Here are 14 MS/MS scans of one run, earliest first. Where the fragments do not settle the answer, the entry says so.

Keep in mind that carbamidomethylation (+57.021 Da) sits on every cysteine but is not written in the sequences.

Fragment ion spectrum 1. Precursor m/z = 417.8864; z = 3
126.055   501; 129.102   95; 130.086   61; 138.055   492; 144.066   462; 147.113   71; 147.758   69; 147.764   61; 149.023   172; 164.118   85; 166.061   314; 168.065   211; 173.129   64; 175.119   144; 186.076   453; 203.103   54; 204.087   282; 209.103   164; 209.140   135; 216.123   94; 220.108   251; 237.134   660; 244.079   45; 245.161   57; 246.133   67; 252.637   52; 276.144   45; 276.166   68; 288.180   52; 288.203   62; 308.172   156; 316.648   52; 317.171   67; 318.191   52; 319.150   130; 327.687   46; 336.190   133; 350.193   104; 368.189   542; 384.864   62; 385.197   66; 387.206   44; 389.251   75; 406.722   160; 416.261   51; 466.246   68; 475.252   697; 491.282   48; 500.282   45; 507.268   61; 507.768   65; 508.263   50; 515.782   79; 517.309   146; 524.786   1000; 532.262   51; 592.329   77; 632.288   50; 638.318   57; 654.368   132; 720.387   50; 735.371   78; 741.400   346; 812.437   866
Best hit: VHASHQLTR plus O-linked sugar of composition HexNAc1 (+203.079 Da), site not determined 90%
Marked peaks:
175.12 y(1)
276.17 y(2)
389.25 y(3)
517.31 y(4)
654.37 y(5)
327.69 y(5)²⁺
741.40 y(6)
812.44 y(7)
406.72 y(7)²⁺
475.25 y(8)²⁺
317.17 y(8)³⁺
237.13 b(2)
308.17 b(3)
532.26 b(5)
387.21 b(7)²⁺
500.28 y(4)-NH3
466.25 y(8)-H2O²⁺
209.14 a(2)
138.06 ox HexNAc fragment
144.07 ox HexNAc fragment
168.07 ox HexNAc-2H2O
186.08 ox HexNAc-H2O
204.09 ox HexNAc
350.19 Y0³⁺
524.79 Y0²⁺
209.10 internal HA

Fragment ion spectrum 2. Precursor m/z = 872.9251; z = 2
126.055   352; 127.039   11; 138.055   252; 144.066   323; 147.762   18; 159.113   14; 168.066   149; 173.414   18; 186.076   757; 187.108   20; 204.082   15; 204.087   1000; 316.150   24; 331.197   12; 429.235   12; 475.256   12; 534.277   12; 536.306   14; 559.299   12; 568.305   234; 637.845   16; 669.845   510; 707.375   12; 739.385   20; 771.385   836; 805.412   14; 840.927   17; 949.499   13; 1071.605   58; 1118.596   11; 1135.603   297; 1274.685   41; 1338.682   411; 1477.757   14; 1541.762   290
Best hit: SVEITM[Oxidation]KPSK with O-linked sugar of composition HexNAc3 (+609.238 Da) (unlocalised) 90%
Marked peaks:
331.20 y(3)
707.38 y(6)
949.50 y(8)
475.26 y(8)²⁺
187.11 b(2)
316.15 b(3)
429.24 b(4)
805.41 b(7)
159.11 a(2)
138.06 ox HexNAc fragment
144.07 ox HexNAc fragment
168.07 ox HexNAc-2H2O
186.08 ox HexNAc-H2O
204.09 ox HexNAc
568.31 Y0²⁺
669.85 Y1²⁺
1135.60 Y0
1338.68 Y1
840.93 precursor-CH4SO²⁺

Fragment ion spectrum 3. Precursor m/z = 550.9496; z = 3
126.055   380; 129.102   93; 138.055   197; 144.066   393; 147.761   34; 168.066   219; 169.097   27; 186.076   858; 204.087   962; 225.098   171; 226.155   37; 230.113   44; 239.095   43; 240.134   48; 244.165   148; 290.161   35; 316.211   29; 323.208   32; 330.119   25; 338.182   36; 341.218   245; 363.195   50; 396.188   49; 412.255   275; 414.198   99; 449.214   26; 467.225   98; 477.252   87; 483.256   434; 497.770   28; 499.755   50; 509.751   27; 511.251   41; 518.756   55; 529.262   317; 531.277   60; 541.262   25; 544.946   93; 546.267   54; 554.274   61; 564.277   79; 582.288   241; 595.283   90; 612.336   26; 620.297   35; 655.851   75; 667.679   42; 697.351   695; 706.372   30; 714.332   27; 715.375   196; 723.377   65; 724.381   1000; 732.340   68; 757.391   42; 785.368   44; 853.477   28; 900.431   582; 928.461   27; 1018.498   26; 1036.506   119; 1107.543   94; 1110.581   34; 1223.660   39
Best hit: HSLEQKPTDAPPK with O-linked sugar of composition HexNAc1 (+203.079 Da) (unlocalised) 90%
Marked peaks:
244.17 y(2)
341.22 y(3)
412.26 y(4)
363.20 y(7)²⁺
853.48 y(8)
1110.58 y(10)
1223.66 y(11)
612.34 y(11)²⁺
655.85 y(12)²⁺
225.10 b(2)
338.18 b(3)
467.23 b(4)
595.28 b(5)
723.38 b(6)
1036.51 b(9)
518.76 b(9)²⁺
1107.54 b(10)
554.27 b(10)²⁺
129.10 y(1)-H2O
226.16 y(2)-H2O
323.21 y(3)-H2O
449.21 b(4)-H2O
1018.50 b(9)-H2O
509.75 b(9)-H2O²⁺
138.06 ox HexNAc fragment
144.07 ox HexNAc fragment
168.07 ox HexNAc-2H2O
186.08 ox HexNAc-H2O
204.09 ox HexNAc
483.26 Y0³⁺
724.38 Y0²⁺
169.10 internal AP

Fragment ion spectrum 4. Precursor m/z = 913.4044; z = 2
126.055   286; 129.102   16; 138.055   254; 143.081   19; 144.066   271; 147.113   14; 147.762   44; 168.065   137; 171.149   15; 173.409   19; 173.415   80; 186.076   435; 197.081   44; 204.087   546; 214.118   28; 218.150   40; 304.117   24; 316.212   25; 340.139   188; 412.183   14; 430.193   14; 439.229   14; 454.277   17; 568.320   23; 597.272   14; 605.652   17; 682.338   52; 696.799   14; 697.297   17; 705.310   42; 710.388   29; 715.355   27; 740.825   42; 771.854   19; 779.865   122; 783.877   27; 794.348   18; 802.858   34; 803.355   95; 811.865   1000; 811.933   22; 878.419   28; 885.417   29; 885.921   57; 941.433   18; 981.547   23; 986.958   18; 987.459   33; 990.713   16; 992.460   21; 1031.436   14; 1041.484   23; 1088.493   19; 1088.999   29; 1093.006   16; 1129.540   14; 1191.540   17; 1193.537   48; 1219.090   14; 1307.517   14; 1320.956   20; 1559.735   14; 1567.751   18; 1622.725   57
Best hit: AAASESNNYM[Oxidation]NHVAK with O-linked sugar of composition HexNAc1 (+203.079 Da) (unlocalised) 90%
Marked peaks:
147.11 y(1)
218.15 y(2)
454.28 y(4)
568.32 y(5)
715.36 y(6)
878.42 y(7)
992.46 y(8)
1193.54 y(10)
597.27 y(10)²⁺
705.31 y(12)²⁺
740.83 y(13)²⁺
143.08 b(2)
214.12 b(3)
430.19 b(5)
129.10 y(1)-H2O
1129.54 y(10)-CH4SO
696.80 y(12)-NH3²⁺
412.18 b(5)-H2O
138.06 ox HexNAc fragment
144.07 ox HexNAc fragment
168.07 ox HexNAc-2H2O
186.08 ox HexNAc-H2O
204.09 ox HexNAc
811.87 Y0²⁺
1622.73 Y0
697.30 y(12)-NH3²⁺ iso1

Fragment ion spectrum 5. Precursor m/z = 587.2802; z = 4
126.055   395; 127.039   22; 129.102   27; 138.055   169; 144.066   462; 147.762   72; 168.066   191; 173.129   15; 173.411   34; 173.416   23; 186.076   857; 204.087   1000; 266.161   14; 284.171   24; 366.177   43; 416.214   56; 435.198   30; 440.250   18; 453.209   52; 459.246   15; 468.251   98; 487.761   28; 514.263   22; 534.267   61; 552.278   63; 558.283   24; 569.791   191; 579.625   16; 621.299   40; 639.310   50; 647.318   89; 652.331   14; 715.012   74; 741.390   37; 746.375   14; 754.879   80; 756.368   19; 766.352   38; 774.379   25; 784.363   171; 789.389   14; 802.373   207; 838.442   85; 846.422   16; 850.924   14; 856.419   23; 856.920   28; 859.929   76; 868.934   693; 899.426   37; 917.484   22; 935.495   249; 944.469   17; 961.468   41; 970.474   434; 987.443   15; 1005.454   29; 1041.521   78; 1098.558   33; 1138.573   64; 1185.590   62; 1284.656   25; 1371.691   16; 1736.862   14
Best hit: IDHSVSYPPGAVTEHK, carrying O-linked sugar of composition HexNAc3 (+609.238 Da) at an undetermined site 90%
Marked peaks:
284.17 y(2)
514.26 y(4)
741.39 y(7)
838.44 y(8)
935.50 y(9)
468.25 y(9)²⁺
1098.56 y(10)
1185.59 y(11)
1284.66 y(12)
1371.69 y(13)
754.88 y(14)²⁺
366.18 b(3)
453.21 b(4)
552.28 b(5)
639.31 b(6)
802.37 b(7)
899.43 b(8)
129.10 y(1)-H2O
266.16 y(2)-H2O
917.48 y(9)-H2O
459.25 y(9)-H2O²⁺
435.20 b(4)-H2O
534.27 b(5)-H2O
621.30 b(6)-H2O
784.36 b(7)-H2O
774.38 a(7)
138.06 ox HexNAc fragment
144.07 ox HexNAc fragment
168.07 ox HexNAc-2H2O
186.08 ox HexNAc-H2O
204.09 ox HexNAc
579.63 Y0³⁺
647.32 Y1³⁺
868.93 Y0²⁺
970.47 Y1²⁺
1736.86 Y0

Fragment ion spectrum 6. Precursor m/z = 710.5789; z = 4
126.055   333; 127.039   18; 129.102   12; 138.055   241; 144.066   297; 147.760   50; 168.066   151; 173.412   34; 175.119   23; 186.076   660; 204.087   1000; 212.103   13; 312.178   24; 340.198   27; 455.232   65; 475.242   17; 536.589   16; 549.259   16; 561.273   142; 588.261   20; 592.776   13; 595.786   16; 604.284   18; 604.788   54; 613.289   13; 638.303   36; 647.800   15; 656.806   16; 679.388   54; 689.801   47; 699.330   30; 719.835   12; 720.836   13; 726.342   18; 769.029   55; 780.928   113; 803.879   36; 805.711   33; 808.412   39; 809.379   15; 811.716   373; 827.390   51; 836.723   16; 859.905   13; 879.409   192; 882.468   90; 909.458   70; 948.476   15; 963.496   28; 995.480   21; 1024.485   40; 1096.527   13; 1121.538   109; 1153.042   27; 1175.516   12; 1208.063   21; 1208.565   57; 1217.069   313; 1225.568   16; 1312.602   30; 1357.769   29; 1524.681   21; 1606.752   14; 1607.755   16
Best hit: GAPNKEETPATESPDTGLYYHR + O-linked sugar of composition HexNAc2 (+406.159 Da) (site open) 90%
Marked peaks:
175.12 y(1)
312.18 y(2)
475.24 y(3)
638.30 y(4)
808.41 y(6)
909.46 y(7)
455.23 y(7)²⁺
1024.49 y(8)
1121.54 y(9)
561.27 y(9)²⁺
1208.57 y(10)
604.79 y(10)²⁺
719.84 y(12)²⁺
1606.75 y(14)
803.88 y(14)²⁺
1153.04 y(20)²⁺
769.03 y(20)³⁺
726.34 b(7)
827.39 b(8)
995.48 b(10)
1096.53 b(11)
1225.57 b(12)
613.29 b(12)²⁺
1312.60 b(13)
656.81 b(13)²⁺
1524.68 b(15)
595.79 y(10)-H2O²⁺
809.38 b(8)-H2O
604.28 b(12)-H2O²⁺
647.80 b(13)-H2O²⁺
138.06 ox HexNAc fragment
144.07 ox HexNAc fragment
168.07 ox HexNAc-2H2O
186.08 ox HexNAc-H2O
204.09 ox HexNAc
811.72 Y0³⁺
879.41 Y1³⁺
1217.07 Y0²⁺
212.10 internal PN
340.20 internal PNK
699.33 internal PNKEET
1607.76 y(14) iso1

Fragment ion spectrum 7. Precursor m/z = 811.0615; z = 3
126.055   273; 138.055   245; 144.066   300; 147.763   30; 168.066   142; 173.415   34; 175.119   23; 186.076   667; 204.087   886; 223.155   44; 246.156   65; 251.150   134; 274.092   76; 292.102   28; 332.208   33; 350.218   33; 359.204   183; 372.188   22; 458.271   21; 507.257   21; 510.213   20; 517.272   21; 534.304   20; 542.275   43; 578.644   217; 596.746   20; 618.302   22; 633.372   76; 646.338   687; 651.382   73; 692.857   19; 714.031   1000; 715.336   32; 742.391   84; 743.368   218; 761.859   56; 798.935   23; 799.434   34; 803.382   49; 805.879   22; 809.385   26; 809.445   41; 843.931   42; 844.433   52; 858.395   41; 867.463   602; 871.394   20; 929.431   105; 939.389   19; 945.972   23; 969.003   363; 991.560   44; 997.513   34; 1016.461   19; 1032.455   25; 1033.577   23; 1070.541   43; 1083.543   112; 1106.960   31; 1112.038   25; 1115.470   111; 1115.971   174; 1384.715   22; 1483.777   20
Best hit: HLVTTVPKDPEAAEAR + O-linked sugar of composition HexNAc2NeuAc1 (+697.254 Da) (site open) 90%
Marked peaks:
175.12 y(1)
246.16 y(2)
517.27 y(5)
743.37 y(7)
372.19 y(7)²⁺
858.40 y(8)
1083.54 y(10)
542.28 y(10)²⁺
1384.72 y(13)
692.86 y(13)²⁺
1483.78 y(14)
742.39 y(14)²⁺
798.94 y(15)²⁺
251.15 b(2)
350.22 b(3)
651.38 b(6)
991.56 b(9)
332.21 b(3)-H2O
534.30 b(5)-H2O
633.37 b(6)-H2O
223.16 a(2)
138.06 ox HexNAc fragment
144.07 ox HexNAc fragment
168.07 ox HexNAc-2H2O
186.08 ox HexNAc-H2O
204.09 ox HexNAc
274.09 ox NeuAc-H2O
292.10 ox NeuAc
578.64 Y0³⁺
646.34 Y1³⁺
867.46 Y0²⁺
969.00 Y1²⁺
799.43 y(15)²⁺ iso1

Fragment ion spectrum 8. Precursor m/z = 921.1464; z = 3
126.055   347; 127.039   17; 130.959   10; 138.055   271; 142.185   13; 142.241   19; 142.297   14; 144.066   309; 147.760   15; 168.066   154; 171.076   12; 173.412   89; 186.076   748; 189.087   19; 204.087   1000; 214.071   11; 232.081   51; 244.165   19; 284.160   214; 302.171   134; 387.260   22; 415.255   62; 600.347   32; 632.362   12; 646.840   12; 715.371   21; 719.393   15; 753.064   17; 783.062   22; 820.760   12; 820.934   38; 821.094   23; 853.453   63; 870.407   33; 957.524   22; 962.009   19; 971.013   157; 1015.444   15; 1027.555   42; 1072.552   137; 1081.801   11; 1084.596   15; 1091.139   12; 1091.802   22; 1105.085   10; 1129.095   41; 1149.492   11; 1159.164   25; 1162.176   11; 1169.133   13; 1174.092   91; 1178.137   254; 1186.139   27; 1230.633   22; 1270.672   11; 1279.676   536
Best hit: no peptide assigned

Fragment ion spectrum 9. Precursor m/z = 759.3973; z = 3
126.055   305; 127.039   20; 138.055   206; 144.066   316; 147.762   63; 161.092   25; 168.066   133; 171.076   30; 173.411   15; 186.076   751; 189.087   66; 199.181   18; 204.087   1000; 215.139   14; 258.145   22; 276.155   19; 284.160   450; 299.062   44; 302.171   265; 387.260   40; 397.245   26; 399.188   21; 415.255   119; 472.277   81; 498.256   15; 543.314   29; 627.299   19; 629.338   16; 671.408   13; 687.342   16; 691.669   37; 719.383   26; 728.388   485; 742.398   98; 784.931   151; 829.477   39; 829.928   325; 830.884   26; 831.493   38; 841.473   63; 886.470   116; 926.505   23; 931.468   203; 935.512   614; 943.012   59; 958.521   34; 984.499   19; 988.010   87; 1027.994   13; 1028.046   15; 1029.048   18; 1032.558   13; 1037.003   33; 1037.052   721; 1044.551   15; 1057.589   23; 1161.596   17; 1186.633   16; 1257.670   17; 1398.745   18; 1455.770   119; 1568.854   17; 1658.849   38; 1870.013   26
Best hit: STILPTAEVEGTKAPVEK with O-linked sugar of composition HexNAc2 (+406.159 Da); the site is not settled 90%
Marked peaks:
276.16 y(2)
472.28 y(4)
543.31 y(5)
671.41 y(6)
829.48 y(8)
958.52 y(9)
1057.59 y(10)
1186.63 y(11)
1257.67 y(12)
629.34 y(12)²⁺
1455.77 y(14)
728.39 y(14)²⁺
1568.85 y(15)
784.93 y(15)²⁺
841.47 y(16)²⁺
189.09 b(2)
302.17 b(3)
415.26 b(4)
1398.75 b(14)
258.15 y(2)-H2O
719.38 y(14)-H2O²⁺
171.08 b(2)-H2O
284.16 b(3)-H2O
397.25 b(4)-H2O
161.09 a(2)
387.26 a(4)
138.06 ox HexNAc fragment
144.07 ox HexNAc fragment
168.07 ox HexNAc-2H2O
186.08 ox HexNAc-H2O
204.09 ox HexNAc
935.51 Y0²⁺
1037.05 Y1²⁺
1870.01 Y0
215.14 internal TI
399.19 internal PTAE
498.26 internal PTAEV
627.30 internal PTAEVE

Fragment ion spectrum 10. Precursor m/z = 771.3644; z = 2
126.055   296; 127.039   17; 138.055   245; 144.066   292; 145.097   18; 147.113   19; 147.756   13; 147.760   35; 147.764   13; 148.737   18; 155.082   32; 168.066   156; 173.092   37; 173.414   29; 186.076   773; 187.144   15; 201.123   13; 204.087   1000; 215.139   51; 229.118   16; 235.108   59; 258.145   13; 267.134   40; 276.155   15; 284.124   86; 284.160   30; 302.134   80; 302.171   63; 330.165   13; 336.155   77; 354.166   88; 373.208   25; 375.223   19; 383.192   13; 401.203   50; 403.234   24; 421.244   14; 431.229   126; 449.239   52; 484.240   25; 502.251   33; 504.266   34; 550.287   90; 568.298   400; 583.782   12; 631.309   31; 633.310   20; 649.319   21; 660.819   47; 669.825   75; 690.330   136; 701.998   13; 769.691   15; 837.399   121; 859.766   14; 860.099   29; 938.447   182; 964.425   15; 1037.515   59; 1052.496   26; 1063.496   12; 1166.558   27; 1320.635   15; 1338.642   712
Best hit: ATEVTFGEEVEK with O-linked sugar of composition HexNAc1 (+203.079 Da); the site is not settled 90%
Marked peaks:
147.11 y(1)
276.16 y(2)
375.22 y(3)
504.27 y(4)
633.31 y(5)
690.33 y(6)
837.40 y(7)
938.45 y(8)
1037.52 y(9)
1166.56 y(10)
583.78 y(10)²⁺
173.09 b(2)
302.13 b(3)
401.20 b(4)
502.25 b(5)
649.32 b(6)
964.43 b(9)
1063.50 b(10)
258.15 y(2)-H2O
155.08 b(2)-H2O
284.12 b(3)-H2O
383.19 b(4)-H2O
484.24 b(5)-H2O
631.31 b(6)-H2O
145.10 a(2)
373.21 a(4)
138.06 ox HexNAc fragment
144.07 ox HexNAc fragment
168.07 ox HexNAc-2H2O
186.08 ox HexNAc-H2O
204.09 ox HexNAc
669.83 Y0²⁺
1338.64 Y0
201.12 internal VT
229.12 internal EV
330.17 internal TEV

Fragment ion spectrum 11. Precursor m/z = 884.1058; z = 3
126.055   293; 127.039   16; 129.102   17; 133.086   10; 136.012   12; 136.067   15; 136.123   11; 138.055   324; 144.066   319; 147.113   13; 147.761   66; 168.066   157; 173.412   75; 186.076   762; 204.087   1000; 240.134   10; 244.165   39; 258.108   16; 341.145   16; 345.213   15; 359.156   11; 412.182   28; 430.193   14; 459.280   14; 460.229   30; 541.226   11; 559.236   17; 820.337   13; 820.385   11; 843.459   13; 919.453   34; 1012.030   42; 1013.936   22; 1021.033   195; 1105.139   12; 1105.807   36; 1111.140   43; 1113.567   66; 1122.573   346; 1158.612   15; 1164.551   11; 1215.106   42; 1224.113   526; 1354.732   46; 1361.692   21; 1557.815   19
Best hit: EQTAEKPVPALSSTAWTPK with O-linked sugar of composition HexNAc3 (+609.238 Da); the site is not settled 90%
Marked peaks:
147.11 y(1)
244.17 y(2)
345.21 y(3)
1158.61 y(11)
1354.73 y(13)
258.11 b(2)
359.16 b(3)
430.19 b(4)
559.24 b(5)
129.10 y(1)-H2O
341.15 b(3)-H2O
412.18 b(4)-H2O
541.23 b(5)-H2O
138.06 ox HexNAc fragment
144.07 ox HexNAc fragment
168.07 ox HexNAc-2H2O
186.08 ox HexNAc-H2O
204.09 ox HexNAc
1021.03 Y0²⁺
1122.57 Y1²⁺

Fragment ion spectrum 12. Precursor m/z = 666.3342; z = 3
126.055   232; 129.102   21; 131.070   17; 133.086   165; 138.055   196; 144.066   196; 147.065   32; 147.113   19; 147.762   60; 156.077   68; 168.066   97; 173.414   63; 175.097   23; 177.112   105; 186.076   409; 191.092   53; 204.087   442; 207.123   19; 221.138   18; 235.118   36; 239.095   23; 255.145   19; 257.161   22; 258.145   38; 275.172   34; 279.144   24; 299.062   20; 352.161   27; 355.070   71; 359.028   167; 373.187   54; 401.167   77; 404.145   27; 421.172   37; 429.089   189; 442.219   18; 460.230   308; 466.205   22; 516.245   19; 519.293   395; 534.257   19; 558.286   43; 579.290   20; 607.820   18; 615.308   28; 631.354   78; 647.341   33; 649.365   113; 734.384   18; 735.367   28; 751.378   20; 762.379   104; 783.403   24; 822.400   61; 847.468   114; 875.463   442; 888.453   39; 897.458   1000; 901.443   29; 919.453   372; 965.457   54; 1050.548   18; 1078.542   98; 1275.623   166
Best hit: IDRTEFIPSTDPFQK + O-linked sugar of composition HexNAc1 (+203.079 Da) (site open) 90%
Marked peaks:
147.11 y(1)
275.17 y(2)
519.29 y(4)
735.37 y(6)
822.40 y(7)
919.45 y(8)
460.23 y(8)²⁺
783.40 y(13)²⁺
615.31 b(5)
762.38 b(6)
875.46 b(7)
1275.62 b(11)
129.10 y(1)-H2O
257.16 y(2)-H2O
258.15 y(2)-NH3
901.44 y(8)-H2O
751.38 b(13)-H2O²⁺
734.38 a(6)
847.47 a(7)
138.06 ox HexNAc fragment
144.07 ox HexNAc fragment
168.07 ox HexNAc-2H2O
186.08 ox HexNAc-H2O
204.09 ox HexNAc
897.46 Y0²⁺
373.19 internal PFQ
401.17 internal PSTD

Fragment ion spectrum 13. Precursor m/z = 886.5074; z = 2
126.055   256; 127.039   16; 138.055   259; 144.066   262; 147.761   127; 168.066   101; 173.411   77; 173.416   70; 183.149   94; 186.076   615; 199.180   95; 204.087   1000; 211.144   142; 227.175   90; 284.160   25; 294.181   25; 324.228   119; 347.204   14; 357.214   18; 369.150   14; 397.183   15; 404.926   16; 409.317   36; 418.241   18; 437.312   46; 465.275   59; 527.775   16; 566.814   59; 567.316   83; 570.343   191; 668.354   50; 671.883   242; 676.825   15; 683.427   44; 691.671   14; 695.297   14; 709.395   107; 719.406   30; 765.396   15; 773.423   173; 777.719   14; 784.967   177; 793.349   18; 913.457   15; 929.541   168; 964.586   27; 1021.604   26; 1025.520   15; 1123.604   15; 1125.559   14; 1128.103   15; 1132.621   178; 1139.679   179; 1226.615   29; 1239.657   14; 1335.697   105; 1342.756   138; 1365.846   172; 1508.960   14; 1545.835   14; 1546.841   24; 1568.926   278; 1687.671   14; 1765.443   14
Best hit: LLPLPLTTVATAR, carrying O-linked sugar of composition HexNAc2 (+406.159 Da) at an undetermined site 90%
Marked peaks:
347.20 y(3)
418.24 y(4)
719.41 y(7)
929.54 y(9)
465.28 y(9)²⁺
1139.68 y(11)
570.34 y(11)²⁺
227.18 b(2)
324.23 b(3)
437.31 b(4)
199.18 a(2)
409.32 a(4)
138.06 ox HexNAc fragment
144.07 ox HexNAc fragment
168.07 ox HexNAc-2H2O
186.08 ox HexNAc-H2O
204.09 ox HexNAc
683.43 Y0²⁺
784.97 Y1²⁺
1365.85 Y0
1568.93 Y1
183.15 internal LP-CO
211.14 internal LP

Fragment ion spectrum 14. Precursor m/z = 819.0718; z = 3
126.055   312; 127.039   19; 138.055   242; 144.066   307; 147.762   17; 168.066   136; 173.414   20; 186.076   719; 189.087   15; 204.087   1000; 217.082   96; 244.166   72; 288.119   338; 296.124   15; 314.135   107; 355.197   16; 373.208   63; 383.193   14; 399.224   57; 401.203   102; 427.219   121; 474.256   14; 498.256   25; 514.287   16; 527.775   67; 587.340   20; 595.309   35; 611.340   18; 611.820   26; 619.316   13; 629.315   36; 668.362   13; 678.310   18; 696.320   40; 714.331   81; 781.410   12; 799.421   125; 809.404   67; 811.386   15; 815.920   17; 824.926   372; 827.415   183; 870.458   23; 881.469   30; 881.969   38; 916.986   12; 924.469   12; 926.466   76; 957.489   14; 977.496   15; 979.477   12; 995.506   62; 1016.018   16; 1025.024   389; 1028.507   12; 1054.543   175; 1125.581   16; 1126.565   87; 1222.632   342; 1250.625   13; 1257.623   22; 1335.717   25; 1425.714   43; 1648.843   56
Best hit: SEALPTDLPAPSAPDLTEPK with O-linked sugar of composition HexNAc2 (+406.159 Da); the site is not settled 90%
Marked peaks:
244.17 y(2)
373.21 y(3)
474.26 y(4)
587.34 y(5)
799.42 y(7)
870.46 y(8)
957.49 y(9)
1054.54 y(10)
527.78 y(10)²⁺
1125.58 y(11)
1222.63 y(12)
611.82 y(12)²⁺
1335.72 y(13)
668.36 y(13)²⁺
1648.84 y(16)
824.93 y(16)²⁺
881.47 y(17)²⁺
916.99 y(18)²⁺
217.08 b(2)
288.12 b(3)
401.20 b(4)
498.26 b(5)
714.33 b(7)
827.42 b(8)
924.47 b(9)
995.51 b(10)
1250.63 b(13)
355.20 y(3)-H2O
781.41 y(7)-H2O
427.22 y(8)-NH3²⁺
815.92 y(16)-H2O²⁺
383.19 b(4)-H2O
696.32 b(7)-H2O
809.40 b(8)-H2O
977.50 b(10)-H2O
189.09 a(2)
138.06 ox HexNAc fragment
144.07 ox HexNAc fragment
168.07 ox HexNAc-2H2O
186.08 ox HexNAc-H2O
204.09 ox HexNAc
1025.02 Y0²⁺
1126.57 Y1²⁺
296.12 internal PTD-H2O
314.14 internal PTD
595.31 internal PTDLPA
881.97 y(17)²⁺ iso1

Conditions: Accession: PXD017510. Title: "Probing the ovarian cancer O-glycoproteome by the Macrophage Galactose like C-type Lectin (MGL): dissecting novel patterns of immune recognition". Sample source (organism): Homo sapiens. The study probes the ovarian cancer O-glycoproteome for Tn-carrying glycopeptides that bind the dendritic cell lectin MGL, using lectin weak affinity chromatography with MGL or VVA on glycoengineered ovarian cancer cells (COSMC knockout SimpleCells) and tumor tissues. These runs are VVA-enriched glycopeptides from total cell lysate or secretome of two ovarian cancer cell lines. Sample details: strain: SKOV-3; material: total cell lysate; genotype: COSMC knockout (SimpleCell); medium: McCoy's 5a with 10% fetal calf serum; health: ovarian cancer; extract: VVA lectin weak affinity chromatography Tn-glycopeptide enrichment. Cleavage enzyme: trypsin. For these measurements the instrument was Orbitrap Fusion and fragmentation was done by HCD.